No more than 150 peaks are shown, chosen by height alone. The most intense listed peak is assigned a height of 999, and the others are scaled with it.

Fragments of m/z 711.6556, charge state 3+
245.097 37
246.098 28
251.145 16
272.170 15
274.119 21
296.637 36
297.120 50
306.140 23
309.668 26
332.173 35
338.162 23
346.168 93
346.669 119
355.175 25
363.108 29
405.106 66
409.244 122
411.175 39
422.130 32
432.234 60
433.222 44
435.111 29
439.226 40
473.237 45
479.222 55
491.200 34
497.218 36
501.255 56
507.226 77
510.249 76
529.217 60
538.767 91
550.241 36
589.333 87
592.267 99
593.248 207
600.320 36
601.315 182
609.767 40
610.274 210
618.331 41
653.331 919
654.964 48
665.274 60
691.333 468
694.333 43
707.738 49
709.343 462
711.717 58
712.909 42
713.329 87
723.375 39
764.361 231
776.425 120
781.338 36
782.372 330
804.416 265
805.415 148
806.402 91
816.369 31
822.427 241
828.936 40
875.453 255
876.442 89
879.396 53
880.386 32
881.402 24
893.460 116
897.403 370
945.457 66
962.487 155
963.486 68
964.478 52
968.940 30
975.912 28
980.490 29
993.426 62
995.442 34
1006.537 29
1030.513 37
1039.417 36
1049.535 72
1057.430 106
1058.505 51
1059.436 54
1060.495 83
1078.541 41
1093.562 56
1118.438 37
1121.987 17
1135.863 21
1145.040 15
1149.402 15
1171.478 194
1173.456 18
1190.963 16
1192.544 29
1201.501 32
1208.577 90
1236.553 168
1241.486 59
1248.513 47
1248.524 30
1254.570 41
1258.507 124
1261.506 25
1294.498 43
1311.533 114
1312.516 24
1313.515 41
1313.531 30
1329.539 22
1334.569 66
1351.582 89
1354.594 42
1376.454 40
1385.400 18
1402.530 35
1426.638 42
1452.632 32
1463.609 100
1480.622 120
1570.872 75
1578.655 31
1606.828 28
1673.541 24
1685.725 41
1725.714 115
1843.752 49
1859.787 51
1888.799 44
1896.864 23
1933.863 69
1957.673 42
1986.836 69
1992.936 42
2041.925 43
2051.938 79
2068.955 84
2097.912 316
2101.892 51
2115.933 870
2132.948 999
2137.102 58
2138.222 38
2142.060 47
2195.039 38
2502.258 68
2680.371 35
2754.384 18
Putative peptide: QAHLC(+57.02)VLAS(-18.01)NC(+57.02)DEPM(+15.99)YVK (85%)
Elemental formula: C90H141N25O29S3; Mass error: -1.8 ppm; Bonds covered: 12 of 17; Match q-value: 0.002; Source protein: Small ribosomal subunit protein eS12 (Rps12, P63323); Location: 46-63
Peak assignments: 245.10 (PM(+15.99) internal), 274.12 (LC(+57.02) internal), 296.64 (b5-H2O++), 346.17 (b6-H2O++), 355.18 (b6++), 405.11 (C(+57.02)DE internal), 409.24 (y3), 432.23 (b4-H2O), 433.22 (b4-NH3), 473.24 (b9-NH3++), 497.22 (y8-CH4SO++), 507.23 (PM(+15.99)YV internal), 510.25 (HLC(+57.02)V internal), 529.22 (y8++), 538.77 (b10++), 589.33 (y5-CH4SO), 592.27 (b5-H2O), 593.25 (b5-NH3), 610.27 (b5), 653.33 (y5), 691.33 (b6-H2O), 709.34 (b6), 764.36 (y6-H2O), 782.37 (y6), 804.42 (b7-H2O), 805.42 (b7-H2O iso1), 822.43 (b7), 875.45 (b8-H2O), 876.44 (b8-NH3), 879.40 (y7-H2O), 893.46 (b8), 897.40 (y7), 945.46 (b9-NH3), 962.49 (b9), 963.49 (b9 iso1), 993.43 (y8-CH4SO), 1039.42 (y8-H2O), 1057.43 (y8), 1058.51 (b10-H2O), 1171.48 (y9), 1236.55 (b11), 1294.50 (y11-NH3), 1311.53 (y11), 1334.57 (b12-NH3), 1351.58 (b12), 1452.63 (a13), 1463.61 (b13-NH3), 1480.62 (b13), 1933.86 (y16), 1986.84 (b17), 2132.95 (parent)

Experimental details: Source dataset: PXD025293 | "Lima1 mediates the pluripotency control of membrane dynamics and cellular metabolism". The sample was sourced from Mus musculus. Sample conditions: treatment: proximity-dependent biotinylation of Lima1 interactors; extract: anti-biotin antibody enrichment of biotinylated peptides. The enzyme used for digestion was trypsin. Data were collected on timsTOF Pro. The software merged each recognised isotope cluster into one peak at charge 1.